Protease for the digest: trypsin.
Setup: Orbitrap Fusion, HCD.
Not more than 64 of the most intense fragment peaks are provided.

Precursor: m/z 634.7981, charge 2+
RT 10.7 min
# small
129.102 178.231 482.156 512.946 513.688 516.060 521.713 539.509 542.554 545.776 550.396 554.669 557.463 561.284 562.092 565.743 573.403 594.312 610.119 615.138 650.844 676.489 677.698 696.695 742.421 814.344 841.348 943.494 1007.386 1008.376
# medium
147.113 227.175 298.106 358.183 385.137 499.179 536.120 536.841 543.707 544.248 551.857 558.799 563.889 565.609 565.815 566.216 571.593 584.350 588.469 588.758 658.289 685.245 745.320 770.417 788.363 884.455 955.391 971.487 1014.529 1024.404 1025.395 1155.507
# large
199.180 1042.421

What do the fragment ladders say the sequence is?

From precursor m/z 634.7981 and charge 2+, the neutral mass comes to 1267.582 Da.

The y series is read from the C-terminus and starts from water plus a proton (19.018):
y1 147.113: +128.095 = K
y2 298.106: +150.993 = C(+47.98)
y3 385.137: +87.031 = S
y4 499.179: +114.042 = N
y? 685.245: +186.066 = tentatively W, or A + D, or E + G, order unknown
y? 841.348: +156.103 = R
y? 955.391: +114.043 = N
y? 1042.421: +87.030 = S
y? 1155.507: +113.086 = L/I
Last y -> MH+ (whole peptide): 113.08 = L/I

Here is the b series, read from the N-terminus and starting from a proton (1.007):
b2 227.175: +226.168 = maybe L/I + L/I
b? 584.350: +357.175 = residues left unassigned
b? 770.417: +186.067 = tentatively W, or A + D, or E + G, order unknown
b? 884.455: +114.038 = N
b? 971.487: +87.032 = S
Last b ion to whole peptide (MH+, less water): 279.09 = residues left unassigned

From these steps alone: LLSNR{186.067}NSC(+47.98)K. L = Leu or Ile.

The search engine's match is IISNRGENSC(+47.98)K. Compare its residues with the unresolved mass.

GE accounts for the 186.067 gap (calc. 186.064).
The peptide's calculated mass is 1267.583 Da.

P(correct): 0.90
Fragment ions: 147.113 = y1 +K | 298.106 = y2 +C(+47.98) | 385.137 = y3 +S | 499.179 = y4 +N | 685.245 = y6 +GE | 841.348 = y7 +R | 955.391 = y8 +N | 1042.421 = y9 +S | 521.713 = y9++ | 1155.507 = y10 +I | 227.175 = b2 +II | 584.350 = b5 +SNR | 770.417 = b7 +GE | 884.455 = b8 +N | 971.487 = b9 +S | 129.102 = y1-H2O | 482.156 = y4-NH3 | 1024.404 = y9-H2O | 1025.395 = y9-NH3 | 199.180 = a2 | 742.421 = a7 | 943.494 = a9 | 358.183 = internal-SNR